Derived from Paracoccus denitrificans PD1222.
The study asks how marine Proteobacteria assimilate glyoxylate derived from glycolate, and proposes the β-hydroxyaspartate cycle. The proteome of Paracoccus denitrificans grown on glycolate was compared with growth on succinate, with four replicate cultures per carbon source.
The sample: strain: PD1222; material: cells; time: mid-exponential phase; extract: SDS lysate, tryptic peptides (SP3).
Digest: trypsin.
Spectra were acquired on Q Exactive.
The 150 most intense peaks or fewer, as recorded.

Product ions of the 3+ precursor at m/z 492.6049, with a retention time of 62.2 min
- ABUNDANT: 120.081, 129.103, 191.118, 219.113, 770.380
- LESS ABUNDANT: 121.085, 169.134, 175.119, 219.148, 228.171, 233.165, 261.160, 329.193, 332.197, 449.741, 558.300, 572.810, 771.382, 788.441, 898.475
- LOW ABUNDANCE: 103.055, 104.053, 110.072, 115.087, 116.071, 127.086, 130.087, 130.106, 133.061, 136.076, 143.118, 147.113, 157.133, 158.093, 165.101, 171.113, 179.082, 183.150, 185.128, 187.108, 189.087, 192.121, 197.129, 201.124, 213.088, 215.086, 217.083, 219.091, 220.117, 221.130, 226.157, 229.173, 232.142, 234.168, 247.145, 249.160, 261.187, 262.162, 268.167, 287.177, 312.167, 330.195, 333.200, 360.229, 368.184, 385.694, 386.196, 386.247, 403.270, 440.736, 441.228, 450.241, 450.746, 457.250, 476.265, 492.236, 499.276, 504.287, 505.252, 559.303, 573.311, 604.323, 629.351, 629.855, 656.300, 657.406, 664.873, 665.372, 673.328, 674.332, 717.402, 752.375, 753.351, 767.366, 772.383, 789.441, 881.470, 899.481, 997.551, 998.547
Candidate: FALFVKPDTQPGR
Match probability: 0.99
Modifications: none
Monoisotopic mass: 1474.7932 Da
Error: -0.3 ppm
Share of listed intensity explained: 79%
Cleavages seen: 12 of 12
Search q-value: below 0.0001
From protein: DUF3422 domain-containing protein (Pden_4042, A1B9B4)
Species: Paracoccus denitrificans
Order not fixed by the main ion series: none
Fragment assignments: imm(F) 120.081 | imm(F) isotope 121.085 | int(AL-CO) 157.133 | y1-NH3 158.093 | y3++ 165.101 | y1 175.119 | int(AL) 185.128 | int(DT-CO) 189.087 | a2 191.118 | a2 isotope 192.121 | int(PD) 213.088 | int(DT) 217.083 | b2 219.113 | int(FV-CO) 219.148 | b2 isotope 220.117 | int(KP) 226.157 | int(VK) 228.171 | int(VK) isotope 229.173 | y2 232.142 | int(LF-CO) 233.165 | int(LF-CO) isotope 234.168 | int(FV) 247.145 | int(LF) 261.160 | int(LF) isotope 262.162 | y3-NH3 312.167 | y3 329.193 | y3 isotope 330.195 | b3 332.197 | b3 isotope 333.200 | int(LFV) 360.229 | y7++ 385.694 | y7++ isotope 386.196 | y8-H2O++ 440.736 | y8-NH3++ 441.228 | y8++ 449.741 | y8++ isotope 450.241 | y8++ 2nd isotope 450.746 | y4 457.250 | y9++ 499.276 | y5 558.300 | y5 isotope 559.303 | y10++ 572.810 | y10++ isotope 573.311 | y11++ 629.351 | y11++ isotope 629.855 | y6-NH3 656.300 | y12++ 664.873 | y12++ isotope 665.372 | y6 673.328 | y6 isotope 674.332 | y7-H2O 752.375 | y7-NH3 753.351 | y7 770.380 | y7 isotope 771.382 | y7 2nd isotope 772.383 | y8 898.475 | y8 isotope 899.481 | y9 997.551 | y9 isotope 998.547